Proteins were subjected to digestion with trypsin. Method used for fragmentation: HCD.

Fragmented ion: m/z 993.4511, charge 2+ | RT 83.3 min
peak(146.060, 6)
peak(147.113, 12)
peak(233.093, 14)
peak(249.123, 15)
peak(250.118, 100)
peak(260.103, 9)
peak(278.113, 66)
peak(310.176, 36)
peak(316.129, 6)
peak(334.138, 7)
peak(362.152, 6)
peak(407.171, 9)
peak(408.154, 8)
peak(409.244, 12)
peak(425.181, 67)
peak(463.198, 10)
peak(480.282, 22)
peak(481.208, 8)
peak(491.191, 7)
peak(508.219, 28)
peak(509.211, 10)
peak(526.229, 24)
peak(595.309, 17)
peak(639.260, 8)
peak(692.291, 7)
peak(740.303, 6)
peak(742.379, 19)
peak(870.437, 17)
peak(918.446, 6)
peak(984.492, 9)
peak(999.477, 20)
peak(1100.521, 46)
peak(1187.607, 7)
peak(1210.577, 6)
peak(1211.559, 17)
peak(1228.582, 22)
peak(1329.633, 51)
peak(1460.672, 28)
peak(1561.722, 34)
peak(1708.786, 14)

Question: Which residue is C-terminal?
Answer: Lysine (K).

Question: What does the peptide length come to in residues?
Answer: Length: 16 residues.

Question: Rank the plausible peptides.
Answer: NYFTMTQTEQFDAVYK
Estimated confidence: 99%

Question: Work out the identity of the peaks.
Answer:
147.113	y1
310.176	y2
409.244	y3
480.282	y4
595.309	y5
742.379	y6
870.437	y7
999.477	y8
1100.521	y9
1228.582	y10
1329.633	y11
1460.672	y12
1561.722	y13
1708.786	y14
278.113	b2
425.181	b3
526.229	b4
1210.577	y10-18
1211.559	y10-17
260.103	b2-18
407.171	b3-18
408.154	b3-17
508.219	b4-18
639.260	b5-18
740.303	b6-18
250.118	a2
233.093	int. TM
249.123	int. FT
334.138	int. FDA
481.208	int. FTMT

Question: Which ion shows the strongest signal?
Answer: Ion a2 is the peak at m/z 250.118: the first 2 residues (NY), charge 1+, minus CO.